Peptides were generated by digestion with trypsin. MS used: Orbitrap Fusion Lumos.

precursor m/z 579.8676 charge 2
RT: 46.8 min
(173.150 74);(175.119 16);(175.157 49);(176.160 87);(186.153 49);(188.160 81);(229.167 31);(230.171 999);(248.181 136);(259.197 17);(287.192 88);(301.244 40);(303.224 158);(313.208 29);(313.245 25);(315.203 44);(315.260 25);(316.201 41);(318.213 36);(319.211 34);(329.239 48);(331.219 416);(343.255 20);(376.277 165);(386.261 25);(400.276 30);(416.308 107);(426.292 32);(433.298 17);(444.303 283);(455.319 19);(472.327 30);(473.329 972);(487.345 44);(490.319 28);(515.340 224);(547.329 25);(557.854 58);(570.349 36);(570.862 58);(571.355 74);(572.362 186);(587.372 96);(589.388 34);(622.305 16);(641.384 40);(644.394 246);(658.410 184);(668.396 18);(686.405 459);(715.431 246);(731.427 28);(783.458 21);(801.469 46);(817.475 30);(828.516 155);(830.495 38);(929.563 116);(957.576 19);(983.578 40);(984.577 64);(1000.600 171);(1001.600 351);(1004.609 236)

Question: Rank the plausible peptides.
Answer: (tmt)-TLAGNPK(tmt) (confidence 90%)

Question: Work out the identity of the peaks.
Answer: 230.171 [intact tag]; 303.224 [a1+]; 331.219 [b1+]; 376.277 [y1+]; 416.308 [a2+]; 426.292 [b2-H2O+]; 444.303 [b2+]; 455.319 [y2-H2O+]; 473.329 [y2+]; 487.345 [a3+]; 515.340 [b3+]; 570.349 [y3-NH3+]; 570.862 [precursor-H2O++]; 571.355 [precursor-NH3++]; 572.362 [b4+]; 587.372 [y3+]; 644.394 [y4+]; 658.410 [a5+]; 668.396 [b5-H2O+]; 686.405 [b5+]; 715.431 [y5+]; 783.458 [b6+]; 828.516 [y6+]

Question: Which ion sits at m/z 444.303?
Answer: The signal at m/z 444.303 corresponds to b2+, namely the first 2 residues (TL), charge 1+.

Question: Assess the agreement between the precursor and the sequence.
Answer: Taking 579.8660 as the calculated m/z, the error equals +2.8 ppm.

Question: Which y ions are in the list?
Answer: y1, y2, y3, y4, y5 and y6.

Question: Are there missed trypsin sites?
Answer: The peptide contains none.